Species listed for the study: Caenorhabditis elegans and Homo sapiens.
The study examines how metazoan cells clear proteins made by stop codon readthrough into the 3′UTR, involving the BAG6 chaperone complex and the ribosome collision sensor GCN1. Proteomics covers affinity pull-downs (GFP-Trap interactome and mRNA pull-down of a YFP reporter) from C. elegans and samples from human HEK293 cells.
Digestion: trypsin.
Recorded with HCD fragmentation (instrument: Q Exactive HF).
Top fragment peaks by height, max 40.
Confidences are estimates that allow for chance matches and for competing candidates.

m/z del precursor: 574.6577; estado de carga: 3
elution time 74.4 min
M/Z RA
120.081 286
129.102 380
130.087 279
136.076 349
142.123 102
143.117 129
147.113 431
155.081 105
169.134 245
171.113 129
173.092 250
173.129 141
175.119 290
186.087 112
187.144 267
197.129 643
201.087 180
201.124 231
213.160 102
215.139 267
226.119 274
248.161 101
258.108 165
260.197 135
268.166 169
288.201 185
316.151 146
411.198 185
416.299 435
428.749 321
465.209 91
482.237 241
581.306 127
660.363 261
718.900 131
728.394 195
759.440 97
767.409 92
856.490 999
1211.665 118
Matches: {"ITAPQGQAVPVEDIRK": "high"}
PTMs: none
Precursor mass error: +2.4 ppm
Explained intensity: 69%
Cleavages seen: 9 of 15
Protein: Alanine--glyoxylate aminotransferase (agxt-1, Q94055)
Neutral mass: 1720.951 Da
Assigned peaks: 129.102 -> y1-H2O, 130.087 -> y1-NH3, 143.117 -> internal-AV-CO, 147.113 -> y1, 155.081 -> internal-TA-H2O, 171.113 -> internal-AV, 173.092 -> internal-TA, 186.087 -> internal-QG, 187.144 -> a2, 197.129 -> b2-H2O, 215.139 -> b2, 226.119 -> internal-PQ, 268.166 -> b3-H2O, 411.198 -> internal-PQGQ, 416.299 -> y3, 428.749 -> y7²⁺, 482.237 -> internal-PQGQA, 581.306 -> internal-PQGQAV, 660.363 -> y5, 718.900 -> y13²⁺, 759.440 -> y6, 767.409 -> b8, 856.490 -> y7, 1211.665 -> y11